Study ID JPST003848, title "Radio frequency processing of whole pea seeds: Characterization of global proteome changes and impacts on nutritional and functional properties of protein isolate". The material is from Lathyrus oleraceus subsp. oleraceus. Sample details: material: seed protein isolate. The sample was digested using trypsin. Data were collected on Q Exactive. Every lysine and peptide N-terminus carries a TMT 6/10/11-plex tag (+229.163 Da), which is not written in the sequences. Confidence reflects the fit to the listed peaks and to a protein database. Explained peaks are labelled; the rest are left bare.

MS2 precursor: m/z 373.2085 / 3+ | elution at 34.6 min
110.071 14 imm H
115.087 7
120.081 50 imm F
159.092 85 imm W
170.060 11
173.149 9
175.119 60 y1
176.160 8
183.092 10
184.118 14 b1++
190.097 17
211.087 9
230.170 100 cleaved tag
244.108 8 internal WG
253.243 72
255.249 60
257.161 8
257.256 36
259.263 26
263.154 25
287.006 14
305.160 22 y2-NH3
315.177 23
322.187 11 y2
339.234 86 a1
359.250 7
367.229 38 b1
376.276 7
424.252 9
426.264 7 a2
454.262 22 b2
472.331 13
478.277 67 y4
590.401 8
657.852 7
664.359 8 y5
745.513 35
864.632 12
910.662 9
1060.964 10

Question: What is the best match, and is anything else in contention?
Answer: HSWGVFR
P(correct): 0.98

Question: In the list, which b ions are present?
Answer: b1 and b2.

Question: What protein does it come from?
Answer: N-carbamoylputrescine amidase (KIW84_014776, A0A9D5BNQ5, Pisum sativum), residues 274 to 280.

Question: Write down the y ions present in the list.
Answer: y1, y2, y4 and y5.